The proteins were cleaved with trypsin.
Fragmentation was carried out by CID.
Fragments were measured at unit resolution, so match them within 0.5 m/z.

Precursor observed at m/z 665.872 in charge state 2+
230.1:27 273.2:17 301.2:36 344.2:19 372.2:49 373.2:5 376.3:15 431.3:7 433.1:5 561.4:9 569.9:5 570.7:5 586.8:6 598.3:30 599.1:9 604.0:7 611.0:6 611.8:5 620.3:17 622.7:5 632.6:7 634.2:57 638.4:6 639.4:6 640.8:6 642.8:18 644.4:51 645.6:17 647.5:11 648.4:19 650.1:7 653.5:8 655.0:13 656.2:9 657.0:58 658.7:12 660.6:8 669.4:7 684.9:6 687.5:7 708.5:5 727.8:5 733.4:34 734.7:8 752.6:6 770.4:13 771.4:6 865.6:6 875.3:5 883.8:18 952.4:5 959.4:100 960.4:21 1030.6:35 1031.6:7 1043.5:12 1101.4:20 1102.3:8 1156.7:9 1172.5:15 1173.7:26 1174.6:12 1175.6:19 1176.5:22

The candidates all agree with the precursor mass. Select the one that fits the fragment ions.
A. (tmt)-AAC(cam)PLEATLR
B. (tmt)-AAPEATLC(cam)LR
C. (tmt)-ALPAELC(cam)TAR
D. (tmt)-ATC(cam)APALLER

B, sequence (tmt)-AAPEATLC(cam)LR. b and y ions matched to peaks: 6 for A, 13 for B, 4 for C and 3 for D.

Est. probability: 0.99
Interpreted peaks: 273.2 a1, 301.2 b1, 344.2 a2, 372.2 b2, 373.2 b2 13C, 431.3 y3-NH3, 561.4 y4, 598.3 b4, 599.1 b4 13C, 657.0 precursor-H2O²⁺, 669.4 b5, 733.4 y6, 770.4 b6, 771.4 b6 13C, 865.6 b7-H2O, 959.4 y8, 960.4 y8 13C, 1030.6 y9, 1031.6 y9 13C, 1043.5 b8, 1156.7 b9